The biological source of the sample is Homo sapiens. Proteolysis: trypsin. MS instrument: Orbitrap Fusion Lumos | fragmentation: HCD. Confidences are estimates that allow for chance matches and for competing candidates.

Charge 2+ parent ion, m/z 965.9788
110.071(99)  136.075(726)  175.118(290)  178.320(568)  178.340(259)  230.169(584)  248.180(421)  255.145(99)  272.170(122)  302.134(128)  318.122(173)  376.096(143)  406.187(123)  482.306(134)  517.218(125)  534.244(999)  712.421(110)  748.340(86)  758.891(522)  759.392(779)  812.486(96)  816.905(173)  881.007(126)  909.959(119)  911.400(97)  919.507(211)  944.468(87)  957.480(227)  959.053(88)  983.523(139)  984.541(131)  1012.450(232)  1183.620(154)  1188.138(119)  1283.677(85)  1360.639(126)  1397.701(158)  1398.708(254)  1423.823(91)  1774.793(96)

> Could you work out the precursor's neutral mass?
1929.943 Da. Working: subtract the proton mass 1.00728 from the m/z, then multiply by 2.

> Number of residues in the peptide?
Residues: 14.

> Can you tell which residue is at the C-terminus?
Arginine, written R.

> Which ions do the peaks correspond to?
y1 +R = 175.118; y3 +AC(cam) = 406.187; y4 +Q = 534.244; y6 +VD = 748.340; y7 +Y = 911.400; y8 +T = 1012.450; y10++ +FK(tmt) = 758.891; b6 = 919.507; b8 +TY = 1183.620; b10 +VD = 1397.701; y2-NH3 = 318.122; y4-NH3 = 517.218; internal SVD = 302.134; imm(Y) = 136.075; whole tag = 230.169; y10++ M+1 = 759.392; b10 M+1 = 1398.708

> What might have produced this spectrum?
(ac)-ASVDFK(tmt)TYVDQAC(cam)R
Assignment confidence: very strong
Also possible: n/a

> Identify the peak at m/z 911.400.
Ion y7 is the peak at m/z 911.400: the last 7 residues (YVDQACR), charge 1+.

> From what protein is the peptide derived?
NTF2-related export protein 1 (NXT1, Q9UKK6), residues 2 to 15.

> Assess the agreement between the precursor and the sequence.
The calculated m/z equals 965.9802; accordingly, the error equals -1.4 ppm.

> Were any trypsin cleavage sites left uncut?
No cut occurred after K6, so the count is 1.